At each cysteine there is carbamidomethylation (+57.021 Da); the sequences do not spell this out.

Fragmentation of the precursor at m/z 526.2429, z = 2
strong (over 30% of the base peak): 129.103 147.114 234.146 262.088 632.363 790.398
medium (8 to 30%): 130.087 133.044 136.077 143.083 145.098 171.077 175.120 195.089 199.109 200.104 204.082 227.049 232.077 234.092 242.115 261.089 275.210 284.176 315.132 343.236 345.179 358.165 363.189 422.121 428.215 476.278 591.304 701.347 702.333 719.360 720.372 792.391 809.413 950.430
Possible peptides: {"TCAQDLESK": 0.99}
Mods: only the fixed ones
Molecular formula: C41H70N12O18S
Theoretical neutral mass: 1050.4652 Da
Precursor mass error: +5.8 ppm
Share of listed intensity explained: 67%
Bonds covered: 8 of 8
Neutral mass: 1050.471 Da
Order not fixed by the main ion series: none
Peak assignments: y1-18 at 129.103 | y1-17 at 130.087 | imm(C(cam)) at 133.044 | y1 at 147.114 | internal AQ at 200.104 | internal CA-28 at 204.082 | internal CA at 232.077 | a2 at 234.092 | y2 at 234.146 | b2 at 262.088 | internal AQD at 315.132 | y3-18 at 345.179 | internal DLE at 358.165 | y3 at 363.189 | internal AQDL at 428.215 | y4 at 476.278 | y5 at 591.304 | y6-18 at 701.347 | y6-17 at 702.333 | y6 at 719.360 | y7 at 790.398 | y8 at 950.430

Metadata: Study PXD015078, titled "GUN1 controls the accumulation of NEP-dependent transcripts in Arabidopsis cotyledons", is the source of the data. Organism(s): Arabidopsis thaliana. The sample: strain: Col-0; genotype: wild type; material: seedlings (cotyledons); treatment: lincomycin; time: 6 days after sowing; extract: soluble protein fraction. Proteins were proteolysed with trypsin. Which instrument? Q Exactive.